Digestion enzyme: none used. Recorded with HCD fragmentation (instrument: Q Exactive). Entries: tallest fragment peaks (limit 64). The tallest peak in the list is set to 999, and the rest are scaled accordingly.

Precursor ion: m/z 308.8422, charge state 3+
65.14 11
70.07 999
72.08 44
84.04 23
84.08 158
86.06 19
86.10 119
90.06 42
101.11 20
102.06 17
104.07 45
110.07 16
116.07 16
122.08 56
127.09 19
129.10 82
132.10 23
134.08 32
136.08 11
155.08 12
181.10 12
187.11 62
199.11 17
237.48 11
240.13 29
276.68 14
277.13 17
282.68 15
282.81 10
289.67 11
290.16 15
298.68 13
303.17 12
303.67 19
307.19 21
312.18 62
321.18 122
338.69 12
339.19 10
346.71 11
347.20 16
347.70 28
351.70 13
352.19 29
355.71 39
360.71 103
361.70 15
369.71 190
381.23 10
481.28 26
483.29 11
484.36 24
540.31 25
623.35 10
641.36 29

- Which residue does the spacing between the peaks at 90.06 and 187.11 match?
  The match is proline (P): gap 97.05, residue mass 97.05.

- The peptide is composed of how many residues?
  9 residues.

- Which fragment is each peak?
  imm. P = 70.07 | b7++ = 369.71 | imm. K-NH3 = 84.08 | b6++ = 321.18 | b7-H2O++ = 360.71 | b6-H2O++ = 312.18 | y2+ = 187.11 | y1+ = 90.06 | b6+ = 641.36 | b2-H2O+ = 240.13 | b5+ = 540.31 | imm. E-H2O = 84.04 | a1+ = 101.11 | imm. E = 102.06 | int PT = 199.11 | precursor-NH3+++ = 303.17 | int PT-H2O = 181.10 | b6-H2O+ = 623.35

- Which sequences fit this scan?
  KEGKPTPPA
Est. probability: 95%

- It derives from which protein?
  Transcription factor SPT20 homolog-like 1 (SUPT20HL1, Q3ZLR7), residues 814 to 822.

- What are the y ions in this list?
  y1 and y2.

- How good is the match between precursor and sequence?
  The m/z calculates to 308.8432, so the error is -3.1 ppm.